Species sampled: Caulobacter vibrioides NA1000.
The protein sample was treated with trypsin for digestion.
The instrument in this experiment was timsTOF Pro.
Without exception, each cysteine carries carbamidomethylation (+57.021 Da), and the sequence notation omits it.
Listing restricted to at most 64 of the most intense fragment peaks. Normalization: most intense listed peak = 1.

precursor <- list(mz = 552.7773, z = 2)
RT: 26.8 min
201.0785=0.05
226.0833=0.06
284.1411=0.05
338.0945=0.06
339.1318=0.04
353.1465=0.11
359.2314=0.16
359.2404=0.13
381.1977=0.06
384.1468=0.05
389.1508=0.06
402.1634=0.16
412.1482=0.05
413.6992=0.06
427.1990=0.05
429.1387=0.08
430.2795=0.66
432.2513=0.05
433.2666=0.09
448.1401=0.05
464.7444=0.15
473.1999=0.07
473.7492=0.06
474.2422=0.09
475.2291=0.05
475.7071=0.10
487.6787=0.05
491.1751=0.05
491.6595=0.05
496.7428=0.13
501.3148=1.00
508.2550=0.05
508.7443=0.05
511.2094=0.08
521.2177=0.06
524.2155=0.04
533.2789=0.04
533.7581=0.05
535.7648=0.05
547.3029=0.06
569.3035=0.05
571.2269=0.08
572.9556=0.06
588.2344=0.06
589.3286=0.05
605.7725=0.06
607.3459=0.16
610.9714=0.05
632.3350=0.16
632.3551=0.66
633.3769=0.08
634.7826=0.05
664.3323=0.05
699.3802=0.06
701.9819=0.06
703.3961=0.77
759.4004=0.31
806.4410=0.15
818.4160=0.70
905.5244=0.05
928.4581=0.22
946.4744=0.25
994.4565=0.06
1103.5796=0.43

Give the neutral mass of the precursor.
1103.540 Da [(m/z − 1.00728) × 2].

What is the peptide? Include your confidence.
ASQDAMAALAR
Confidence: 0.99

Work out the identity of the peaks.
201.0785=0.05 [?]
226.0833=0.06 [?]
284.1411=0.05 [?]
338.0945=0.06 [?]
339.1318=0.04 [?]
353.1465=0.11 [?]
359.2314=0.16 [?]
359.2404=0.13 [y3]
381.1977=0.06 [?]
384.1468=0.05 [b4-18]
389.1508=0.06 [int. DAMA]
402.1634=0.16 [b4]
412.1482=0.05 [?]
413.6992=0.06 [?]
427.1990=0.05 [?]
429.1387=0.08 [?]
430.2795=0.66 [y4]
432.2513=0.05 [?]
433.2666=0.09 [?]
448.1401=0.05 [?]
464.7444=0.15 [y9-18^2]
473.1999=0.07 [b5]
473.7492=0.06 [y9^2]
474.2422=0.09 [?]
475.2291=0.05 [?]
475.7071=0.10 [?]
487.6787=0.05 [?]
491.1751=0.05 [?]
491.6595=0.05 [?]
496.7428=0.13 [?]
501.3148=1.00 [y5]
508.2550=0.05 [y10-18^2]
508.7443=0.05 [y10-17^2]
511.2094=0.08 [?]
521.2177=0.06 [?]
524.2155=0.04 [?]
533.2789=0.04 [?]
533.7581=0.05 [?]
535.7648=0.05 [?]
547.3029=0.06 [?]
569.3035=0.05 [?]
571.2269=0.08 [?]
572.9556=0.06 [?]
588.2344=0.06 [?]
589.3286=0.05 [?]
605.7725=0.06 [?]
607.3459=0.16 [?]
610.9714=0.05 [?]
632.3350=0.16 [?]
632.3551=0.66 [y6]
633.3769=0.08 [?]
634.7826=0.05 [?]
664.3323=0.05 [?]
699.3802=0.06 [?]
701.9819=0.06 [?]
703.3961=0.77 [y7]
759.4004=0.31 [?]
806.4410=0.15 [?]
818.4160=0.70 [y8]
905.5244=0.05 [?]
928.4581=0.22 [y9-18]
946.4744=0.25 [y9]
994.4565=0.06 [?]
1103.5796=0.43 [?]

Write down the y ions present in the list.
y3, y4, y5, y6, y7, y8 and y9.

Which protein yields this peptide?
Aspartate racemase (CCNA_02113, A0A0H3C877), residues 164 to 174.